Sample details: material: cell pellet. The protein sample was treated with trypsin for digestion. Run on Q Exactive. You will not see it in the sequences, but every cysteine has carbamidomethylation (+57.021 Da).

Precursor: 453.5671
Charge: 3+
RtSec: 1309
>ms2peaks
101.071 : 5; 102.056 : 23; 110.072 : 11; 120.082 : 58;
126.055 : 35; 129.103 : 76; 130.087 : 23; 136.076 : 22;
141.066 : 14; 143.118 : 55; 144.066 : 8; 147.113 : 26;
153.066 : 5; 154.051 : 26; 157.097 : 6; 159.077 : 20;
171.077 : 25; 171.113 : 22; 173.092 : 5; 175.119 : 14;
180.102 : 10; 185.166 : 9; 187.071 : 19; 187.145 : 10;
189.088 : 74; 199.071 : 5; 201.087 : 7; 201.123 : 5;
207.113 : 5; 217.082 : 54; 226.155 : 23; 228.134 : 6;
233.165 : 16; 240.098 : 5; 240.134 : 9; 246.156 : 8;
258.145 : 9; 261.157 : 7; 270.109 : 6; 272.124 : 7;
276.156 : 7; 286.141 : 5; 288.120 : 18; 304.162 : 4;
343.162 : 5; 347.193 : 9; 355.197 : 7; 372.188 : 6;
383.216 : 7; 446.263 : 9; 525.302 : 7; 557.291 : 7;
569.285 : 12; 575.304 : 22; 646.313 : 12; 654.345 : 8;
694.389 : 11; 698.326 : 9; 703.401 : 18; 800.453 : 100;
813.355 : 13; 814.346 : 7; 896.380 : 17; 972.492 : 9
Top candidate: SEAVGDPKEVAEK, 99%
Precursor mass error: +5.1 ppm
Explained intensity: 48%
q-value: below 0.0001
From protein: Arginine--tRNA ligase (argS, A0AAE6IVN8)
Location: 419-431
Residues the ladder does not order: S1-E2, V4-D6
Ions assigned:
E immonium 102.056
y1-H2O 129.103
y1-NH3 130.087
y1 147.113
a2 189.088
b2-H2O 199.071
b2 217.082
internal-AVG 228.134
y2-H2O 258.145
b3-H2O 270.109
internal-VGD 272.124
y2 276.156
b3 288.120
internal-AVGD 343.162
y3 347.193
internal-PKE 355.197
y4 446.263
internal-PKEVA 525.302
y5-H2O 557.291
y5 575.304
internal-PKEVAE 654.345
y6 703.401
y7 800.453